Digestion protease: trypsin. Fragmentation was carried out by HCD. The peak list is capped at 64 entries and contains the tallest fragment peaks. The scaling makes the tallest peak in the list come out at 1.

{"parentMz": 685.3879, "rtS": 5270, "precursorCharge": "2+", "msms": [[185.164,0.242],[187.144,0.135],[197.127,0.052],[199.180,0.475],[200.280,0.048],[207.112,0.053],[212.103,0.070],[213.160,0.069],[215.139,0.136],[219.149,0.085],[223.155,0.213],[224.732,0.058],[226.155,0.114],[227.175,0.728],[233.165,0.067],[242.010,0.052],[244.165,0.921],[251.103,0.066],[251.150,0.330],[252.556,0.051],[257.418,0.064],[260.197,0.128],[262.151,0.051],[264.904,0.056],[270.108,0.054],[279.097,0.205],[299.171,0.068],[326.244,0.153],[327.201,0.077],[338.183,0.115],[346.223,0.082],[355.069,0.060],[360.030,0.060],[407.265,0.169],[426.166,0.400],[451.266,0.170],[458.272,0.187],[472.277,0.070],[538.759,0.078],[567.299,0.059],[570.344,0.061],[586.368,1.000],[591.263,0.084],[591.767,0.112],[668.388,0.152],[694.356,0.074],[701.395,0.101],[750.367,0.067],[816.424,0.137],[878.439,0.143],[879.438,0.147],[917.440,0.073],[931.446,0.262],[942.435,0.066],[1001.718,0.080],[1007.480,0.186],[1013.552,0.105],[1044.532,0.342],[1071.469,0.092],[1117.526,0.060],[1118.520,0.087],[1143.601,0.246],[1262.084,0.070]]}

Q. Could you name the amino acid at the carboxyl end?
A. Lysine, i.e. K.

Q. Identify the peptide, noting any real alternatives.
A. ILVIDDDPSVRK
Reliability: confident
Alternative assignments: none

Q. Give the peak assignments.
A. 199.180 = a_2, 227.175 = b_2, 326.244 = b_3, 586.368 = y_5, 701.395 = y_6, 816.424 = y_7, 931.446 = y_8, 1044.532 = y_9, 1143.601 = y_10

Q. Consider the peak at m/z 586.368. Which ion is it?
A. The identity of the m/z 586.368 peak is y_5: the last 5 residues (PSVRK), charge 1+.

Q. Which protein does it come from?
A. Response regulator (CT2061, H2VFJ0), residues 3 to 14.

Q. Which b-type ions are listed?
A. b2 and b3.

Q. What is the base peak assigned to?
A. The ion y_5 accounts for m/z 586.368: the last 5 residues (PSVRK), charge 1+.